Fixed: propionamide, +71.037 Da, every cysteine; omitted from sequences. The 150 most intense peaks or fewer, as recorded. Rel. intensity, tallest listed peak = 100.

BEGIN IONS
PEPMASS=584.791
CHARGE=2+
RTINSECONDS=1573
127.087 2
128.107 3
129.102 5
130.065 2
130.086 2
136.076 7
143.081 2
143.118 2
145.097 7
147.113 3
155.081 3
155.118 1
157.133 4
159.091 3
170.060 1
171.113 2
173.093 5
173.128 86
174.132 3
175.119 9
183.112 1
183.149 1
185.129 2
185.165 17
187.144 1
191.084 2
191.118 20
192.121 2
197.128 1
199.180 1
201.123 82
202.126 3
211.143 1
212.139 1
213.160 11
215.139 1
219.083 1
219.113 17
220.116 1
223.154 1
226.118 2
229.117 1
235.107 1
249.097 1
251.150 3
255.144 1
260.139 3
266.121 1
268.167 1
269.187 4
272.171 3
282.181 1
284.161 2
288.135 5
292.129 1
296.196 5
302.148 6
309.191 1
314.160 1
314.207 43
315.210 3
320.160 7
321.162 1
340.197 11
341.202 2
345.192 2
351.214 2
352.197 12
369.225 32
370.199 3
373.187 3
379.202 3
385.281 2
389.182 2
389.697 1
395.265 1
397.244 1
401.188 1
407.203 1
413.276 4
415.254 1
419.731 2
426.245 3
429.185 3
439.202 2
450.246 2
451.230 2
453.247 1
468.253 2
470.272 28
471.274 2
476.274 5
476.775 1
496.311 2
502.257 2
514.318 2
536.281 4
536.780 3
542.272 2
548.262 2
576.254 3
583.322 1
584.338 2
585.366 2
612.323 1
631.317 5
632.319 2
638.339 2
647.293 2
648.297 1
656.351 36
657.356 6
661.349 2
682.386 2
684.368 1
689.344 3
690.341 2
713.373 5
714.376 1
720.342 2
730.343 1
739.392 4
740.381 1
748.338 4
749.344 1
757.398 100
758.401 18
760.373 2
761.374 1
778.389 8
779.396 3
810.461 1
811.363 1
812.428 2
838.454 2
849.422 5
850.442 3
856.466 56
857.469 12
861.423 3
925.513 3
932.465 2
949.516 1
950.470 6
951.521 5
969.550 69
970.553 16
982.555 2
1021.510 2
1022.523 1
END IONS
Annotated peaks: y3 340.197, y4 468.253, y5 631.317, y6 778.389, y6^2 389.697, y7 849.422, y8 950.470, y9 1021.510, b2 219.113, b3 320.160, y2-18 185.129, y4-18 450.246, y4-17 451.230, y8-18 932.465, y9-18^2 502.257, b3-18 302.148, b4-18 373.187, a2 191.118, Imm-Y 136.076, a2 M+1 192.121, b2 M+1 220.116, b3 M+1 321.162, y3 M+1 341.202, y5 M+1 632.319, y6 M+1 779.396
Suggested sequence: FATAFYQHLA, 90%
Elemental formula: C57H77N13O14 | Calculated monoisotopic mass: 1167.5713 Da | Explained intensity: 12% | Bond coverage: 7 of 9 | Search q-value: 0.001 | Order not shown by the fragments: H8-A10

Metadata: Proteins were cut into peptides with trypsin. The measurements used Orbitrap Exploris 240 as the mass spectrometer and HCD for fragmentation.